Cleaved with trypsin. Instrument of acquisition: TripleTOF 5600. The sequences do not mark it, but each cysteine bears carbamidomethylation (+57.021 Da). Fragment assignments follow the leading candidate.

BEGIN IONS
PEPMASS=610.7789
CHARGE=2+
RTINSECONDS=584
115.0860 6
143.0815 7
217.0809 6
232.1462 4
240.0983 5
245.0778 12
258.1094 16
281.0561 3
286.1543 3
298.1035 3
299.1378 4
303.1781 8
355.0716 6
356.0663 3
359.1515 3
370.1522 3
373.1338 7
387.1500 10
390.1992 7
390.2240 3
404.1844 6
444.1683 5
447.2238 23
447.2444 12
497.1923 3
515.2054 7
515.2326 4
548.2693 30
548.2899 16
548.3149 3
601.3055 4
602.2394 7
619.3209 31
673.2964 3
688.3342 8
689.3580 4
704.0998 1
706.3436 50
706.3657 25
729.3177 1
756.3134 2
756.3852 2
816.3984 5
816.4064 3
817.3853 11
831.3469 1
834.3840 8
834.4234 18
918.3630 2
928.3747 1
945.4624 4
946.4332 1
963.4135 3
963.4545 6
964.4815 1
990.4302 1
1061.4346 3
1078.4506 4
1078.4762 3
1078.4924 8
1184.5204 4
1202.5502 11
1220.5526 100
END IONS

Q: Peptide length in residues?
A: The peptide is 13 residues long.

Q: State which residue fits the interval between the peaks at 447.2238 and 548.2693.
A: The gap equals 101.0455 and corresponds to threonine (T), which has a residue mass of 101.0477.

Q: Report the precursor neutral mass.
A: Taking the proton mass 1.00728 off the m/z and then multiplying by 2 gives 1219.543 Da.

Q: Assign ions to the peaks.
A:
precursor	1220.5526
y8	706.3436
y7	619.3209
y6	548.2693
y5	447.2238
y9	834.4234
b3	258.1094
internal-DE	245.0778
y9-NH3	817.3853
b4	387.1500
y8-H2O	688.3342
y3	303.1781
b5	515.2054
b2	143.0815
internal-DEQ	373.1338
y4	390.1992
b6	602.2394
a2	115.0860
y10	963.4545
internal-DE-CO	217.0809
internal-ADEQ	444.1683
b3-H2O	240.0983
y9-H2O	816.3984
y2	232.1462
y7-H2O	601.3055
y10-H2O	945.4624
b7	673.2964
y3-NH3	286.1543
a4	359.1515
b5-H2O	497.1923
y11-NH3	1061.4346
y11	1078.4762
b8-H2O	756.3134
b10	918.3630
b9	831.3469
y10-NH3	946.4332

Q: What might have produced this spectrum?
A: AADEQSATGSAGR, 0.99

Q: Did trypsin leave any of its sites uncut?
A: None were missed.

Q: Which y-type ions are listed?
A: y2, y3, y4, y5, y6, y7, y8, y9, y10 and y11.

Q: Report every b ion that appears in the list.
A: b2, b3, b4, b5, b6, b7, b9 and b10.